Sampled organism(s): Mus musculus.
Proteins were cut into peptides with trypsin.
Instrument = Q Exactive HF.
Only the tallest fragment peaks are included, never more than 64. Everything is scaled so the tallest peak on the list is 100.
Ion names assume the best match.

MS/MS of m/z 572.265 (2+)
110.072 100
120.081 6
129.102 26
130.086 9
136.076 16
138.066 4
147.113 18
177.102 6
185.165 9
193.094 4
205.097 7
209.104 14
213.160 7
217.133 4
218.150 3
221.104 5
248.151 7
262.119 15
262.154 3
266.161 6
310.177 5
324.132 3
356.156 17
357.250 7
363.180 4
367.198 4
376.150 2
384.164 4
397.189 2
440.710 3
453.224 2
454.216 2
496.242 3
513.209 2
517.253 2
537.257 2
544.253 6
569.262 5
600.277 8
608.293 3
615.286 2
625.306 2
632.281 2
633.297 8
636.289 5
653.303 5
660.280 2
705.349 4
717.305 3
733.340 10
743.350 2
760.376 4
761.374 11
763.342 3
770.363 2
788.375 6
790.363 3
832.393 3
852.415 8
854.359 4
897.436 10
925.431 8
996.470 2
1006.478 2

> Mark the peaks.
110.072 -> imm(H) | 120.081 -> imm(F) | 136.076 -> imm(Y) | 209.104 -> int. HA | 248.151 -> b2-H2O | 266.161 -> b2 | 356.156 -> y3 | 363.180 -> b3-H2O | 376.150 -> int. DYP | 453.224 -> int. PFHA | 454.216 -> b7-H2O²⁺ | 544.253 -> b4 | 600.277 -> y5 | 760.376 -> a6 | 763.342 -> y6 | 770.363 -> b6-H2O | 788.375 -> b6 | 897.436 -> a7 | 925.431 -> b7 | 996.470 -> b8

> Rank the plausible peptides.
HKDYPFHAE (near certain)